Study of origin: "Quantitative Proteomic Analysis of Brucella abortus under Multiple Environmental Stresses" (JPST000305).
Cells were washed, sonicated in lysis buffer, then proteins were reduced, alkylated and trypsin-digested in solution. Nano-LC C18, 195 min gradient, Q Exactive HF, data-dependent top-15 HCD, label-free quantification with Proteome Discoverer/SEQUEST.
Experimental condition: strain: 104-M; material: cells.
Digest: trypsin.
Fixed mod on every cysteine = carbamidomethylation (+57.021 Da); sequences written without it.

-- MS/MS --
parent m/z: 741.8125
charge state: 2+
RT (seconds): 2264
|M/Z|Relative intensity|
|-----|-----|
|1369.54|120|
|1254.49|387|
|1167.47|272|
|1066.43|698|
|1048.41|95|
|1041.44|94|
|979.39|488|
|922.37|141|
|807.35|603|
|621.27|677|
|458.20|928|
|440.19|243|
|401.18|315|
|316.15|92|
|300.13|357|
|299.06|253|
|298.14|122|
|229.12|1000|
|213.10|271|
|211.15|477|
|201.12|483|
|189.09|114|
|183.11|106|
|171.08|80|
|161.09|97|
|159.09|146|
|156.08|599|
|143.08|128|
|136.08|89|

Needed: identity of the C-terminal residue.
H (histidine).

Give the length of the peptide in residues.
Its length is 14 residues.

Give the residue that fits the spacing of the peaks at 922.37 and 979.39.
It works out to 57.02, which fits glycine (G) (residue mass 57.02).

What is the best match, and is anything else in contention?
IDSTSGDWYGTSGH
Conf.: high, 99%

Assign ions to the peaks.
m/z 136.08: immonium Y
m/z 156.08: y1
m/z 159.09: immonium W
m/z 161.09: internal-ST-CO
m/z 171.08: internal-ST-H2O
m/z 189.09: internal-ST
m/z 201.12: a2
m/z 213.10: y2
m/z 229.12: b2
m/z 298.14: b3-H2O
m/z 300.13: y3
m/z 316.15: b3
m/z 401.18: y4
m/z 440.19: y5-H2O
m/z 458.20: y5
m/z 621.27: y6
m/z 807.35: y7
m/z 922.37: y8
m/z 979.39: y9
m/z 1048.41: y10-H2O
m/z 1066.43: y10
m/z 1167.47: y11
m/z 1254.49: y12
m/z 1369.54: y13

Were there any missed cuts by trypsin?
Zero missed sites.

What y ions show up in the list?
y1, y2, y3, y4, y5, y6, y7, y8, y9, y10, y11, y12 and y13.

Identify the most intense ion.
m/z 229.12 is identified as b2, representing the first 2 residues (ID), charge 1+.